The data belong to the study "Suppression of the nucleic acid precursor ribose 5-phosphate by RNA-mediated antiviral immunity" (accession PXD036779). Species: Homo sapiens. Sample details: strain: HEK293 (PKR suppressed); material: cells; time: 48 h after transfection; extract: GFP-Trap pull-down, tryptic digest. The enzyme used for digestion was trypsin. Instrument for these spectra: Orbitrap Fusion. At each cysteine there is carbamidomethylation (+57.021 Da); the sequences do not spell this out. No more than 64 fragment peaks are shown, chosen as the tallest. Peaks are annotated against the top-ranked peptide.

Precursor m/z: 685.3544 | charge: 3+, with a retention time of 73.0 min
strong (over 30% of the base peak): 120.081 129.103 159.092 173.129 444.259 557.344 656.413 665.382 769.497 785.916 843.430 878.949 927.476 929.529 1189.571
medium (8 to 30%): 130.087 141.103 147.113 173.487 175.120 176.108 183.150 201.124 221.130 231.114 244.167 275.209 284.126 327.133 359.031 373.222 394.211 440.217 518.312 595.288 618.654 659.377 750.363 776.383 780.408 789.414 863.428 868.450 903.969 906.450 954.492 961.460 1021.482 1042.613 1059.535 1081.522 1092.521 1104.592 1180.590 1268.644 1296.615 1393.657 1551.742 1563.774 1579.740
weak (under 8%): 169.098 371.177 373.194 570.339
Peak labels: 173.129 is a2, 785.916 is y12^2+, 129.103 is y1-H2O, 878.949 is y14^2+, 927.476 is y15^2+, 120.081 is imm F, 843.430 is y13^2+, 444.259 is y3-NH3, 159.092 is imm W, 665.382 is y5, 618.654 is y15^3+, 275.209 is y2, 147.113 is y1, 440.217 is internal-PNLD, 201.124 is b2, 780.408 is y6, 394.211 is b7^2+, 130.087 is y1-NH3, 284.126 is internal-PAD, 750.363 is internal-PADFRY, 1104.592 is y9, 518.312 is y4
Possible sequences: {"SLPADFRYPNLDFGWKK": 0.99}
Modified residues: none
Theoretical neutral mass: 2053.0421 Da
Mass error: -0.4 ppm
Intensity explained: 45%
Source protein: Endoribonuclease Dicer (DICER1, Q9UPY3)
Residues: 1084-1100
Taxon: Homo sapiens
Neutral mass: 2053.041 Da